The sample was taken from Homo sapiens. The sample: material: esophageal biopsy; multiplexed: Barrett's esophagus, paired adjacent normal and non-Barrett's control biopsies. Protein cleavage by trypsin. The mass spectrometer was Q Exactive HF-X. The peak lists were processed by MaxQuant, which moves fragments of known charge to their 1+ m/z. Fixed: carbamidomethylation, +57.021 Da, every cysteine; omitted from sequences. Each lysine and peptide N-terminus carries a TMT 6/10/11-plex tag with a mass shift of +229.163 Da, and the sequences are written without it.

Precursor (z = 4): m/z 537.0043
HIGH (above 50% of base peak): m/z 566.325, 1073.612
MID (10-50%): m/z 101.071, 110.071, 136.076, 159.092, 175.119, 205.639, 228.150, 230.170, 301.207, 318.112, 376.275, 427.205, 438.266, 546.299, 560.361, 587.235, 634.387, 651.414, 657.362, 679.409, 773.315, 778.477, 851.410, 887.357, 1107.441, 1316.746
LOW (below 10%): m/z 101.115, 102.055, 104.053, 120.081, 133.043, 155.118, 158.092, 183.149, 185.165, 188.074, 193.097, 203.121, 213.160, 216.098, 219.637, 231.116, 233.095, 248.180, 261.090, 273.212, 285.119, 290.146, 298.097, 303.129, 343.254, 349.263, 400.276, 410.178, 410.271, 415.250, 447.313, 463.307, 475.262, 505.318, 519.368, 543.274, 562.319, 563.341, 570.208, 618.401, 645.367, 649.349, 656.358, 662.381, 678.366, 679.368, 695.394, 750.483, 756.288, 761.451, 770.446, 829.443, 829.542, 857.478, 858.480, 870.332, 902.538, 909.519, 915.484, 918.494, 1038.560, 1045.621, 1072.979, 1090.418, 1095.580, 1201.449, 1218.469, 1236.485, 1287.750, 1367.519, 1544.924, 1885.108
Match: AHQLVMEGYNWCHDR [very strong]
Modified residues: only the fixed ones | Monoisotopic mass: 2143.9883 Da | Precursor error: -0.1 ppm | Bond coverage: 14 of 14 | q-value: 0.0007 | Precursor neutral mass: 2143.988 Da | Order not shown by the fragments: none
Interpreted peaks:
175.12,y1
290.15,y2
427.21,y3
587.24,y4
773.32,y5
887.36,y6
1107.44,y8
1236.49,y9
1367.52,y10
301.21,b1
438.27,b2
219.64,b2++
566.33,b3
679.41,b4
778.48,b5
909.52,b6
1038.56,b7
1095.58,b8
158.09,y1-NH3
410.18,y3-NH3
570.21,y4-NH3
285.12,y4-H2O++
756.29,y5-NH3
870.33,y6-NH3
1090.42,y8-NH3
1218.47,y9-H2O
662.38,b4-NH3
761.45,b5-NH3
273.21,a1
410.27,a2
651.41,a4
750.48,a5
185.17,int. LV-CO
203.12,int. VM-CO
213.16,int. LV
231.12,int. VM
233.10,int. ME-CO
261.09,int. ME
298.10,int. CH
318.11,int. MEG
101.07,imm(Q)
102.06,imm(E)
104.05,imm(M)
110.07,imm(H)
133.04,imm(C(cam))
136.08,imm(Y)
159.09,imm(W)
230.17,cleaved tag